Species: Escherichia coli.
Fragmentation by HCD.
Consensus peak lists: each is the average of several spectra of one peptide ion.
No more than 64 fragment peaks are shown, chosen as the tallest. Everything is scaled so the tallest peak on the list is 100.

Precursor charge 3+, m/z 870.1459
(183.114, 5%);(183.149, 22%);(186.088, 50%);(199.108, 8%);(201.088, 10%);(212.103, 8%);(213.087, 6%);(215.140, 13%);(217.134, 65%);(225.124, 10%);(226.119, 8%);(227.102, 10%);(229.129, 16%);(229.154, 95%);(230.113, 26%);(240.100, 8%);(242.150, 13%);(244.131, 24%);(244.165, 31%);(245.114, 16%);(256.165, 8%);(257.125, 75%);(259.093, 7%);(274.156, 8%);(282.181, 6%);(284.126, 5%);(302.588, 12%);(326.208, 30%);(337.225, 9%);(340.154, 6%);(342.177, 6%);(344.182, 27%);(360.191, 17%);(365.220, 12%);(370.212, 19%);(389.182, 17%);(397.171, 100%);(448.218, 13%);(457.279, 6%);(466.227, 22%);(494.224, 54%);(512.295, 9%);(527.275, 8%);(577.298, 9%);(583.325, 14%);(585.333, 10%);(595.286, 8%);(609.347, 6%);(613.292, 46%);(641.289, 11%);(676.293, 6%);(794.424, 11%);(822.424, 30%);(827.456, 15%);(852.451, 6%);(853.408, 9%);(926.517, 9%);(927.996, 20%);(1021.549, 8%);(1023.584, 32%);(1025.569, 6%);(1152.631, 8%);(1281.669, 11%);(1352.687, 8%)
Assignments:
m/z 244.165: y2
m/z 457.279: y4
m/z 585.333: y5
m/z 827.456: y7
m/z 926.517: y8
m/z 1023.584: y9
m/z 512.295: y9++
m/z 1152.631: y10
m/z 1281.669: y11
m/z 1352.687: y12
m/z 186.088: b2
m/z 257.125: b3
m/z 370.212: b4
m/z 326.208: y3-NH3
m/z 852.451: y16-NH3++
m/z 240.100: b3-NH3
m/z 229.129: a3
m/z 256.165: int AAL
m/z 282.181: int ALP
m/z 342.177: int QNV
Proposed peptide: NAALPILF(triox)AALLAEEPVEIQNVPK (confidence 99%)
Mods: trioxidation on F8 | Molecular formula: C119H194N28O37 | Calculated monoisotopic mass: 2607.4160 Da | Explained intensity: 30% | From protein: UDP-N-acetylglucosamine 1-carboxyvinyltransferase (murA, P0A749) | Residues: 23-46 | Organism: Escherichia coli | Stretches of unproven order: N1-A2, P5-L12, E18-I19, N21-V22, P23-K24